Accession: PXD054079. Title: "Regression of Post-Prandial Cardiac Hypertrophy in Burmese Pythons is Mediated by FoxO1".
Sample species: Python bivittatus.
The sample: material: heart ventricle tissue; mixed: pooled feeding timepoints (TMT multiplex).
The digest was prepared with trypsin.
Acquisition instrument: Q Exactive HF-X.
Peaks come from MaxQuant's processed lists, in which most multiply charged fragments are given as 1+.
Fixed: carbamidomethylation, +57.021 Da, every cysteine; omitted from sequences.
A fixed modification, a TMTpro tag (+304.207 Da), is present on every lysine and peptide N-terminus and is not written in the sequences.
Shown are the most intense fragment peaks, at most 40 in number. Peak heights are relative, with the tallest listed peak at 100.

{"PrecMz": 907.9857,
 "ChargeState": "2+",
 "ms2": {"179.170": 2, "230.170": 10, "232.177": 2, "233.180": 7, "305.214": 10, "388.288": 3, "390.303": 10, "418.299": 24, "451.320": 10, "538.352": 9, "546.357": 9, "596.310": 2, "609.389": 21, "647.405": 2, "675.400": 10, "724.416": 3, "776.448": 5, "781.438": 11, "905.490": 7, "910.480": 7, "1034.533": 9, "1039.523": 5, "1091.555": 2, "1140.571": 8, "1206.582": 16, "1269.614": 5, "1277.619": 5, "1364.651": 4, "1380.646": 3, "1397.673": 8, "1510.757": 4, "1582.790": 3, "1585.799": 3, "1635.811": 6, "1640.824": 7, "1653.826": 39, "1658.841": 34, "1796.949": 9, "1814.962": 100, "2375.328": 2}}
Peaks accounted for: 451.320: y1, 538.352: y2, 609.389: y3, 724.416: y4, 781.438: y5, 910.480: y6, 1039.523: y7, 1140.571: y8, 1269.614: y9, 1397.673: y10, 418.299: b1, 546.357: b2, 675.400: b3, 776.448: b4, 905.490: b5, 1034.533: b6, 1091.555: b7, 1206.582: b8, 1277.619: b9, 1364.651: b10, 1380.646: y10-NH3, 390.303: a1, 647.405: a3, 1814.962: precursor, 305.214: whole tag
Ranking:
* IQETEEGDASK (almost certain)
Molecular formula: C64[13C]14H129N15[15N]4O29 | Matched intensity: 70% | Backbone bonds with an ion: 10 of 10 | From protein: Sex hormone-binding globulin (SHBG, A0A9F5MVA7) | Position in protein: 24-34 | Organism: Python bivittatus | Precursor neutral mass: 1813.957 Da | Residues the ladder does not order: none